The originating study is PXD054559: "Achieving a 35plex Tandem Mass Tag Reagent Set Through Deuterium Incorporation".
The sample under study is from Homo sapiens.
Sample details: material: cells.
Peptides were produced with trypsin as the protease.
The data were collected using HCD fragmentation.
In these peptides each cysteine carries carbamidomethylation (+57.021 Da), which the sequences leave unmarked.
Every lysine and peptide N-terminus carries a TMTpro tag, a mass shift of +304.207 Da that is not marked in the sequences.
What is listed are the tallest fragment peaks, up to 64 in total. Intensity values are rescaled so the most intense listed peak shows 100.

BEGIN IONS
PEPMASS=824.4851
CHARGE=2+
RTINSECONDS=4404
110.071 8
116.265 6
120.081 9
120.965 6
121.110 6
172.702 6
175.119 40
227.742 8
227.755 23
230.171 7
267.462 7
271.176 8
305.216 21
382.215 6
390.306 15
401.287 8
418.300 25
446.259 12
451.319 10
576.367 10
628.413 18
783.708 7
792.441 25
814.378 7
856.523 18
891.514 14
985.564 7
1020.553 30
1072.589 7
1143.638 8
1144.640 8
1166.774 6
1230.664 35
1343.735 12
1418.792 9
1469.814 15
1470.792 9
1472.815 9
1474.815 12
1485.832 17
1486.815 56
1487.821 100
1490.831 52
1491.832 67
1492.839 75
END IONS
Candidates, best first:
1. LSASEVEVQLIR, probability 99%
PTMs: only the fixed ones
Monoisotopic mass: 1646.9528 Da
Mass error: +1.7 ppm
Explained intensity: 36%
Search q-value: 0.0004
Protein: Centrosomal protein of 85 kDa (CEP85, Q6P2H3)
Residues: 416-427
Residues whose order the peaks leave open: V8-Q9
Ions assigned:
y1 175.119
y2-NH3 271.176
cleaved tag 305.216
a1 390.306
y3 401.287
b1 418.300
b3 576.367
y5 628.413
b5 792.441
y7 856.523
b6 891.514
y8 985.564
b7 1020.553
y9 1072.589
y10 1143.638
y10 isotope 1144.640
y11 1230.664
b10-NH3 1343.735